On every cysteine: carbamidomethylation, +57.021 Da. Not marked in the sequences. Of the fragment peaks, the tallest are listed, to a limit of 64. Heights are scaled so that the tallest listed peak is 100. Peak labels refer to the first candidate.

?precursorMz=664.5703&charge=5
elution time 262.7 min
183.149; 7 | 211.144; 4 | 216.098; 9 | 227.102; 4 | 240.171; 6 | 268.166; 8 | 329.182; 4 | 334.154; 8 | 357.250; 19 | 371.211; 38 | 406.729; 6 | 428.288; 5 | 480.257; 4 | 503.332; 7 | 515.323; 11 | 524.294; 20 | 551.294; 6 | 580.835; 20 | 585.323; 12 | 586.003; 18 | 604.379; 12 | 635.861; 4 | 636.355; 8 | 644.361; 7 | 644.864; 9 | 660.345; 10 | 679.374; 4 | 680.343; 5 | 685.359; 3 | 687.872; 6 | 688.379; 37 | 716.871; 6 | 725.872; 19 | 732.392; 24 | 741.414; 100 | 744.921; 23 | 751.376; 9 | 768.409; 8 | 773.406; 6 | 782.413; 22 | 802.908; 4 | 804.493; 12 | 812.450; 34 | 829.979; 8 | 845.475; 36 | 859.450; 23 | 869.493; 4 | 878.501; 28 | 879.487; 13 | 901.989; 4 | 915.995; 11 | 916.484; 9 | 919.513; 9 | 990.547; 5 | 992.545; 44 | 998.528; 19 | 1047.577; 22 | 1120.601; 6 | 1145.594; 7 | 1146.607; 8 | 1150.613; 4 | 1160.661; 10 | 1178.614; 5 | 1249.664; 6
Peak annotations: 503.332 is y4, 604.379 is y5 +T, 804.493 is y7 +SL, 919.513 is y8 +D, 1047.577 is y10 +GA, 524.294 is y10++, 1160.661 is y11 +L, 580.835 is y11++, 644.864 is y12++ +Q, 688.379 is y13++ +S, 744.921 is y14++ +L, 829.979 is y16++ +GI, 878.501 is y17++ +P, 586.003 is y17+++, 480.257 is b5, 551.294 is b6 +A, 751.376 is b8 +EA, 660.345 is b13++, 725.872 is b14++ +M, 782.413 is b15++ +L, 859.450 is b17++ +PG, 915.995 is b18++ +I, 635.861 is y12-H2O++, 636.355 is y12-NH3++, 679.374 is y13-H2O++, 869.493 is y17-H2O++, 268.166 is b3-H2O, 716.871 is b14-H2O++, 773.406 is b15-H2O++, 183.149 is internal-PI-CO, 211.144 is internal-PI, 216.098 is internal-SQ, 329.182 is internal-EAK, 685.359 is internal-PITEML
Best match: AITGHAEAKPITEMLPGILSQLGADSLTSLRK
Confidence in the match: 99%
Formula: C145H248N40O46S | Theoretical neutral mass: 3317.8017 Da | Precursor error: +4.0 ppm | Explained intensity: 47% | Protein match: Transcription factor BTF3 homolog 4 (BTF3L4, Q96K17) | Position in protein: 84-115 | Neutral mass: 3317.815 Da

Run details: Source organism: Homo sapiens. Recorded for this sample: material: cell lysate tryptic digest; method: 1D RP UHPLC-MS/MS, 360 min gradient. Fragment ions were generated by HCD.